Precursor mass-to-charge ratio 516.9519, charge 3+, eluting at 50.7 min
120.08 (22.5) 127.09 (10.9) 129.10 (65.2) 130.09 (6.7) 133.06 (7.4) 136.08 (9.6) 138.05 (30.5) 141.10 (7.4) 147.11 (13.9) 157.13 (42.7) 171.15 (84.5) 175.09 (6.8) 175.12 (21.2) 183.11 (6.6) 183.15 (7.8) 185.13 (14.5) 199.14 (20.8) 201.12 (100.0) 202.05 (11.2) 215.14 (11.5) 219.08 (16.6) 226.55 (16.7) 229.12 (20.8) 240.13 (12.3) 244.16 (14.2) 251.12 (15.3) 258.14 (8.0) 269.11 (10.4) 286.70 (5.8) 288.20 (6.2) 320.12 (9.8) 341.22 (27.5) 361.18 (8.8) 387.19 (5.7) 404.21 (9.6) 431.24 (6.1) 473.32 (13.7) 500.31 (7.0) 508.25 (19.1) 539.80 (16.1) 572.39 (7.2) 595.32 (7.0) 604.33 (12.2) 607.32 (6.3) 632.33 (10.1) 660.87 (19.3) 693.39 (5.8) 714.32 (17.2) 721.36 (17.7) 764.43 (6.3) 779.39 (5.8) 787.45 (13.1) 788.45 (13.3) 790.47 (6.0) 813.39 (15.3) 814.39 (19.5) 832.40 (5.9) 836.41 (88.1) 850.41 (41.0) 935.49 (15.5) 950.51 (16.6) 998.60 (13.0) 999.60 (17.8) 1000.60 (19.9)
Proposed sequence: DLLEKYGFKNPPK
Confidence in the match: almost certain
Modified residues: none
Formula: C73H113N17O20
Monoisotopic mass: 1547.8348 Da
Explained intensity: 33%
Taxon: Fervidobacterium pennivorans
Neutral mass: 1547.834 Da
Fragment matches:
- 201.12: a(2)
- 129.10: y(1)-H2O
- 341.22: y(3)
- 120.08: imm(F)
- 229.12: b(2)
- 660.87: y(11)^2
- 950.51: y(8)
- 539.80: y(9)^2
- 244.16: y(2)
- 147.11: y(1)
- 788.45: y(7) 13C
- 787.45: y(7)
- 604.33: y(10)^2
- 136.08: imm(Y)
- 595.32: y(10)-H2O^2
- 130.09: y(1)-NH3
Probable co-eluting peptide: AIENVFGER (2+, m/z 517.77): y(1) 175.12, b(2) 185.13, y(3) 361.18, y(4) 508.25, y(5) 607.32, y(6) 721.36, y(7) 850.41

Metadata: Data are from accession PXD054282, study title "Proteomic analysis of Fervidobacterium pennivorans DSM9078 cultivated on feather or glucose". The analysed material came from Fervidobacterium pennivorans DSM 9078. Conditions of this sample: strain: DSM 9078; genome: CP003260. Digestion of the proteins employed trypsin. The instrument in this experiment was Orbitrap Exploris 480.